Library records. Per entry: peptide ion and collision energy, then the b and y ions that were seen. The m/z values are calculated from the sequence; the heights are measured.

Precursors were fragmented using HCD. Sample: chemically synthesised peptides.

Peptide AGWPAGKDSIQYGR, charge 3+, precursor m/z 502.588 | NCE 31
mass: 129.07 h: 3 ann: b2
mass: 175.12 h: 13 ann: y1
mass: 232.14 h: 3 ann: y2
mass: 315.15 h: 9 ann: b3
mass: 395.20 h: 13 ann: y3
mass: 483.75 h: 3 ann: y8 2+
mass: 512.26 h: 26 ann: y9 2+
mass: 523.26 h: 25 ann: y4
mass: 547.78 h: 24 ann: y10 2+
mass: 596.31 h: 100 ann: y11 2+
mass: 636.35 h: 3 ann: y5
mass: 723.38 h: 20 ann: y6
mass: 838.41 h: 34 ann: y7
mass: 1023.52 h: 17 ann: y9
mass: 1094.56 h: 8 ann: y10

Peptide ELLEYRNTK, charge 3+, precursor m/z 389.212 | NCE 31
mass: 147.11 h: 48 ann: y1
mass: 243.13 h: 20 ann: b2
mass: 248.16 h: 4 ann: y2
mass: 259.66 h: 3 ann: y4 2+
mass: 341.19 h: 54 ann: y5 2+
mass: 405.71 h: 54 ann: y6 2+
mass: 462.25 h: 58 ann: y7 2+
mass: 518.30 h: 35 ann: y4
mass: 681.37 h: 100 ann: y5
mass: 810.41 h: 35 ann: y6
mass: 923.49 h: 3 ann: y7

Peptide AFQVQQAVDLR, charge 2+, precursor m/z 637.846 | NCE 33
mass: 175.12 h: 16 ann: y1
mass: 219.11 h: 42 ann: b2
mass: 288.20 h: 99 ann: y2
mass: 347.17 h: 74 ann: b3
mass: 351.20 h: 1 ann: y6 2+
mass: 403.23 h: 27 ann: y3
mass: 415.23 h: 2 ann: y7 2+
mass: 446.24 h: 13 ann: b4
mass: 502.30 h: 17 ann: y4
mass: 528.79 h: 2 ann: y9 2+
mass: 573.34 h: 39 ann: y5
mass: 602.33 h: 1 ann: y10 2+
mass: 701.39 h: 52 ann: y6
mass: 773.39 h: 3 ann: b7
mass: 829.45 h: 100 ann: y7
mass: 872.46 h: 1 ann: b8
mass: 928.52 h: 84 ann: y8
mass: 1056.58 h: 25 ann: y9

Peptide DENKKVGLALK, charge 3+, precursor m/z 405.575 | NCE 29
mass: 147.11 h: 62 ann: y1
mass: 222.66 h: 2 ann: y4 2+
mass: 245.08 h: 43 ann: b2
mass: 251.17 h: 1 ann: y5 2+
mass: 260.20 h: 22 ann: y2
mass: 300.71 h: 11 ann: y6 2+
mass: 308.16 h: 4 ann: b5 2+
mass: 331.23 h: 32 ann: y3
mass: 357.69 h: 26 ann: b6 2+
mass: 359.12 h: 7 ann: b3
mass: 364.76 h: 8 ann: y7 2+
mass: 386.20 h: 4 ann: b7 2+
mass: 428.80 h: 13 ann: y8 2+
mass: 442.75 h: 4 ann: b8 2+
mass: 444.32 h: 15 ann: y4
mass: 478.26 h: 8 ann: b9 2+
mass: 485.82 h: 68 ann: y9 2+
mass: 487.21 h: 4 ann: b4
mass: 501.34 h: 100 ann: y5
mass: 534.81 h: 8 ann: b10 2+
mass: 550.35 h: 11 ann: y10 2+
mass: 600.41 h: 29 ann: y6
mass: 615.31 h: 18 ann: b5
mass: 714.38 h: 3 ann: b6
mass: 728.50 h: 15 ann: y7
mass: 771.40 h: 2 ann: b7
mass: 884.48 h: 2 ann: b8
mass: 955.52 h: 6 ann: b9

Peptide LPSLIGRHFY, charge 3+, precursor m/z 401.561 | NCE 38
mass: 182.08 h: 18 ann: y1
mass: 211.14 h: 4 ann: b2
mass: 298.18 h: 20 ann: b3
mass: 329.15 h: 14 ann: y2
mass: 340.17 h: 1 ann: y5 2+
mass: 396.71 h: 11 ann: y6 2+
mass: 411.26 h: 3 ann: b4
mass: 453.25 h: 8 ann: y7 2+
mass: 466.21 h: 25 ann: y3
mass: 496.77 h: 8 ann: y8 2+
mass: 622.31 h: 6 ann: y4
mass: 679.33 h: 99 ann: y5
mass: 792.42 h: 100 ann: y6
mass: 905.50 h: 35 ann: y7
mass: 992.53 h: 73 ann: y8

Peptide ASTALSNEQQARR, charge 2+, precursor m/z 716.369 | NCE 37
mass: 159.08 h: 16 ann: b2
mass: 175.12 h: 100 ann: y1
mass: 260.12 h: 33 ann: b3
mass: 331.16 h: 64 ann: b4
mass: 394.21 h: 3 ann: y6 2+
mass: 402.26 h: 7 ann: y3
mass: 444.25 h: 10 ann: b5
mass: 451.23 h: 8 ann: y7 2+
mass: 494.75 h: 26 ann: y8 2+
mass: 530.32 h: 5 ann: y4
mass: 531.28 h: 2 ann: b6
mass: 551.29 h: 23 ann: y9 2+
mass: 586.81 h: 35 ann: y10 2+
mass: 637.33 h: 38 ann: y11 2+
mass: 658.37 h: 24 ann: y5
mass: 680.85 h: 40 ann: y12 2+
mass: 774.36 h: 10 ann: b8
mass: 787.42 h: 9 ann: y6
mass: 901.46 h: 18 ann: y7
mass: 988.49 h: 44 ann: y8
mass: 1101.58 h: 15 ann: y9
mass: 1172.61 h: 9 ann: y10
mass: 1257.62 h: 35 ann: b12

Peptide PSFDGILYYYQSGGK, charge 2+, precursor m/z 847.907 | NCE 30
mass: 147.11 h: 8 ann: y1
mass: 185.09 h: 44 ann: b2
mass: 204.13 h: 7 ann: y2
mass: 261.16 h: 19 ann: y3
mass: 332.16 h: 12 ann: b3
mass: 348.19 h: 54 ann: y4
mass: 447.19 h: 56 ann: b4
mass: 476.25 h: 26 ann: y5
mass: 504.21 h: 27 ann: b5
mass: 617.29 h: 27 ann: b6
mass: 639.31 h: 57 ann: y6
mass: 730.38 h: 14 ann: b7
mass: 802.37 h: 68 ann: y7
mass: 893.44 h: 6 ann: b8
mass: 965.44 h: 91 ann: y8
mass: 1056.50 h: 3 ann: b9
mass: 1078.52 h: 100 ann: y9
mass: 1191.60 h: 13 ann: y10
mass: 1248.63 h: 34 ann: y11
mass: 1363.65 h: 21 ann: y12
mass: 1510.72 h: 13 ann: y13
mass: 1597.75 h: 14 ann: y14

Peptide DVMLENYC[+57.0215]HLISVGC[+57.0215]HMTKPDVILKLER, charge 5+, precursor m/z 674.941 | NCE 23
mass: 175.12 h: 4 ann: y1
mass: 215.10 h: 100 ann: b2
mass: 304.16 h: 1 ann: y2
mass: 346.14 h: 39 ann: b3
mass: 386.26 h: 1 ann: y6 2+
mass: 417.25 h: 5 ann: y3
mass: 435.79 h: 16 ann: y7 2+
mass: 459.23 h: 8 ann: b4
mass: 527.30 h: 4 ann: y13 3+
mass: 541.83 h: 3 ann: y9 2+
mass: 545.34 h: 6 ann: y4
mass: 580.65 h: 2 ann: y14 3+
mass: 588.27 h: 3 ann: b5
mass: 599.66 h: 4 ann: y15 3+
mass: 656.40 h: 5 ann: y11 2+
mass: 658.42 h: 8 ann: y5
mass: 661.69 h: 15 ann: y17 3+
mass: 699.38 h: 8 ann: y18 3+
mass: 721.92 h: 5 ann: y12 2+
mass: 737.08 h: 4 ann: y19 3+
mass: 771.51 h: 3 ann: y6
mass: 782.76 h: 8 ann: y20 3+
mass: 836.11 h: 7 ann: y21 3+
mass: 890.46 h: 4 ann: y22 3+
mass: 898.98 h: 6 ann: y15 2+
mass: 928.48 h: 9 ann: y23 3+
mass: 948.51 h: 2 ann: y16 2+
mass: 971.49 h: 9 ann: y24 3+
mass: 992.03 h: 6 ann: y17 2+
mass: 1048.57 h: 2 ann: y18 2+

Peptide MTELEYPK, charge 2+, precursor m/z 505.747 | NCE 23
mass: 147.11 h: 3 ann: y1
mass: 233.10 h: 51 ann: b2
mass: 244.17 h: 15 ann: y2
mass: 362.14 h: 8 ann: b3
mass: 389.70 h: 1 ann: y6 2+
mass: 407.23 h: 13 ann: y3
mass: 440.23 h: 13 ann: y7 2+
mass: 475.22 h: 8 ann: b4
mass: 536.27 h: 14 ann: y4
mass: 604.26 h: 4 ann: b5
mass: 649.36 h: 29 ann: y5
mass: 767.33 h: 2 ann: b6
mass: 778.40 h: 100 ann: y6
mass: 879.45 h: 90 ann: y7

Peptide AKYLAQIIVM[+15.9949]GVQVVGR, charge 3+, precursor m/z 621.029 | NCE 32
mass: 175.12 h: 18 ann: y1
mass: 200.14 h: 15 ann: b2
mass: 232.14 h: 24 ann: y2
mass: 331.21 h: 28 ann: y3
mass: 338.19 h: 6 ann: b6 2+
mass: 363.20 h: 6 ann: b3
mass: 394.74 h: 6 ann: b7 2+
mass: 430.28 h: 37 ann: y4
mass: 431.23 h: 8 ann: y8 2+
mass: 451.28 h: 6 ann: b8 2+
mass: 476.29 h: 9 ann: b4
mass: 480.77 h: 10 ann: y9 2+
mass: 547.32 h: 5 ann: b5
mass: 558.34 h: 100 ann: y5
mass: 657.40 h: 17 ann: y6
mass: 675.38 h: 37 ann: b6
mass: 714.43 h: 92 ann: y7
mass: 788.47 h: 59 ann: b7
mass: 831.47 h: 3 ann: y15 2+
mass: 861.46 h: 47 ann: y8
mass: 901.55 h: 28 ann: b8
mass: 960.53 h: 36 ann: y9
mass: 1000.62 h: 16 ann: b9
mass: 1073.61 h: 8 ann: y10
mass: 1147.65 h: 3 ann: b10
mass: 1204.68 h: 4 ann: b11
mass: 1303.74 h: 2 ann: b12

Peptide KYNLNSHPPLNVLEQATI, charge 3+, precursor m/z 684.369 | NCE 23
mass: 132.10 h: 18 ann: y1
mass: 136.07 h: 6 ann: immonium Y
mass: 233.15 h: 60 ann: y2
mass: 304.19 h: 7 ann: y3
mass: 432.25 h: 6 ann: y4
mass: 639.83 h: 7 ann: b11 2+
mass: 689.37 h: 36 ann: b12 2+
mass: 745.91 h: 58 ann: b13 2+
mass: 810.43 h: 55 ann: b14 2+
mass: 857.43 h: 12 ann: b7
mass: 874.46 h: 55 ann: b15 2+
mass: 909.98 h: 100 ann: b16 2+
mass: 960.50 h: 26 ann: b17 2+
mass: 1051.53 h: 11 ann: b9

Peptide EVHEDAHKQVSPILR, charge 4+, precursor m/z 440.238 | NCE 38
mass: 175.12 h: 43 ann: y1
mass: 229.12 h: 1 ann: b2
mass: 249.67 h: 18 ann: y4 2+
mass: 288.20 h: 54 ann: y2
mass: 293.19 h: 1 ann: y5 2+
mass: 366.18 h: 8 ann: b3
mass: 401.29 h: 39 ann: y3
mass: 409.68 h: 2 ann: b7 2+
mass: 473.72 h: 4 ann: b8 2+
mass: 495.22 h: 2 ann: b4
mass: 498.34 h: 100 ann: y4
mass: 537.75 h: 2 ann: b9 2+
mass: 585.37 h: 10 ann: y5
mass: 610.25 h: 4 ann: b5
mass: 681.28 h: 3 ann: b6
mass: 684.44 h: 3 ann: y6
mass: 812.50 h: 3 ann: y7
mass: 818.34 h: 2 ann: b7
mass: 940.59 h: 1 ann: y8
mass: 946.44 h: 1 ann: b8

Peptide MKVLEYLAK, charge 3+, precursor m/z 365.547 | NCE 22
mass: 147.11 h: 42 ann: y1
mass: 166.12 h: 8 ann: y3 2+
mass: 218.15 h: 78 ann: y2
mass: 247.65 h: 25 ann: y4 2+
mass: 260.14 h: 6 ann: b2
mass: 301.17 h: 11 ann: b5 2+
mass: 312.17 h: 3 ann: y5 2+
mass: 331.23 h: 76 ann: y3
mass: 359.21 h: 16 ann: b3
mass: 382.70 h: 5 ann: b6 2+
mass: 439.25 h: 2 ann: b7 2+
mass: 472.30 h: 9 ann: b4
mass: 482.30 h: 89 ann: y8 2+
mass: 494.30 h: 100 ann: y4
mass: 601.34 h: 24 ann: b5
mass: 623.34 h: 22 ann: y5
mass: 736.42 h: 17 ann: y6
mass: 764.40 h: 16 ann: b6
mass: 835.49 h: 9 ann: y7

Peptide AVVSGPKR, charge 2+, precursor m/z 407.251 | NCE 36
mass: 171.11 h: 40 ann: b2
mass: 175.12 h: 48 ann: y1
mass: 229.15 h: 5 ann: y4 2+
mass: 272.66 h: 29 ann: y5 2+
mass: 322.20 h: 12 ann: y6 2+
mass: 357.21 h: 6 ann: b4
mass: 457.29 h: 33 ann: y4
mass: 544.32 h: 100 ann: y5
mass: 643.39 h: 90 ann: y6